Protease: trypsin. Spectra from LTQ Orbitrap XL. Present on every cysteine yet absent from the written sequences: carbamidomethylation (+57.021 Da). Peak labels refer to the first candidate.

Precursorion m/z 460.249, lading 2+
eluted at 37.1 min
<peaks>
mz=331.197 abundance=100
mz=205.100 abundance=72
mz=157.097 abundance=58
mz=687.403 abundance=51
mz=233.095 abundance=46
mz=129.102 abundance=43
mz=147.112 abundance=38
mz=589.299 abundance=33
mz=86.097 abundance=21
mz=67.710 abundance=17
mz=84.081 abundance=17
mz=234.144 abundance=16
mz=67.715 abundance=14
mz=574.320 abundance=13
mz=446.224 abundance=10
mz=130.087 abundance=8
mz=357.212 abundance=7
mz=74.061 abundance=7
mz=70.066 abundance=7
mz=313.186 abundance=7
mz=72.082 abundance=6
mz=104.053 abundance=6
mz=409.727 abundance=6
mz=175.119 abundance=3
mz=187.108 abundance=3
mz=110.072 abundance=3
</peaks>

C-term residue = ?
Lysine (K).

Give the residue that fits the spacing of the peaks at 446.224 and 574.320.
They sit 128.096 apart, and that matches lysine (K) (residue mass 128.095).

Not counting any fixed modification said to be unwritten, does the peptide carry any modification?
No reportable modification.

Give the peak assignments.
y1 = 147.112, y2 = 234.144, y3 = 331.197, y4 = 446.224, y5 = 574.320, y6 = 687.403, y7^2+ = 409.727, b2 = 233.095, b5 = 589.299, y1-18 = 129.102, y1-17 = 130.087, y3-18 = 313.186, a1 = 74.061, a2 = 205.100, internal LKD = 357.212, imm. P = 70.066, imm. K-17 = 84.081, imm. L/I = 86.097, imm. M = 104.053

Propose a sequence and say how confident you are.
TMLKDPSK
Chance of being right: 99%

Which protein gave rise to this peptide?
2-isopropylmalate synthase (leuA, Q88P28), residues 2 to 9.